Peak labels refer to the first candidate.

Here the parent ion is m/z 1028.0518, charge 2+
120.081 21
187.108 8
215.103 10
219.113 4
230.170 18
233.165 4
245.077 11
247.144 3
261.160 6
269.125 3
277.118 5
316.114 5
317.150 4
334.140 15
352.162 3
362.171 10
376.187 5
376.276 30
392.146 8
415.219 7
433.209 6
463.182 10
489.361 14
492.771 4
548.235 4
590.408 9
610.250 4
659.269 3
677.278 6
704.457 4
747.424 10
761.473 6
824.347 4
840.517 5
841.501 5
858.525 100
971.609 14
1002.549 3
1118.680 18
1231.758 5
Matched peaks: 376.276 [y1 +K[TMT6plex]], 489.361 [y2 +L], 590.408 [y3 +T], 704.457 [y4 +N], 761.473 [y5 +G], 858.525 [y6 +P], 971.609 [y7 +L], 1118.680 [y8 +F], 1231.758 [y9 +I], 215.103 [b2 +DV], 362.171 [b3 +F], 433.209 [b4 +A], 548.235 [b5 +D], 677.278 [b6 +E], 824.347 [b7 +F], 840.517 [y6-H2O], 841.501 [y6-NH3], 659.269 [b6-H2O], 187.108 [a2], 219.113 [internal-FA], 233.165 [internal-FI-CO], 245.077 [internal-DE], 247.144 [internal-VF], 261.160 [internal-FI], 269.125 [internal-PGN], 277.118 [internal-EF], 316.114 [internal-ADE], 334.140 [internal-FAD], 392.146 [internal-DEF], 463.182 [internal-FADE], 120.081 [imm. F], 230.170 [cleaved tag]
Candidate: DVFADEFIFLPGNTLK[TMT6plex]
Estimated probability: 0.99
PTMs: a TMT 6/10/11-plex tag on K16 | Elemental formula: C95[13C]4H148N19[15N]O27 | Error: -1.8 ppm | Explained intensity: 90% | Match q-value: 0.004 | Protein match: Dihydroxyacetone phosphate acyltransferase (GNPAT, O15228) | Protein's organism: Homo sapiens

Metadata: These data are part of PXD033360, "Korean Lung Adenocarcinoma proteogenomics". Organism of origin: Homo sapiens. Experimental condition: material: lung tissue; clinical group: never-smoker lung adenocarcinoma without EGFR or ALK alteration; extract: tryptic peptides, high-pH reversed-phase fraction, global proteome; fraction: 10. Digestion of the proteins employed trypsin. Run on Q Exactive, fragmented with HCD.